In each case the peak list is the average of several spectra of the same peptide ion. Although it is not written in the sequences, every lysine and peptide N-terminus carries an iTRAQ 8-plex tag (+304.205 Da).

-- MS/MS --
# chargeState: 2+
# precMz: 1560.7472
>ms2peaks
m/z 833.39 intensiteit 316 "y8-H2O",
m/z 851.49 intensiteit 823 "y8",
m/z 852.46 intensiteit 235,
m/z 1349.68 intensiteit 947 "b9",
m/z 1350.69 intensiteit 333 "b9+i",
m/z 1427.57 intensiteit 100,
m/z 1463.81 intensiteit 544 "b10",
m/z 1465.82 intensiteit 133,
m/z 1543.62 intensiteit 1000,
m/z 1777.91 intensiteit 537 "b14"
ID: ISMDEQDLLNGAGETYEVALTEPGTY (tentative)

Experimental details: In terms of species, the sample is from Arabidopsis thaliana. Peptide fragmentation: CID. Fragment m/z values are accurate only to about 0.5.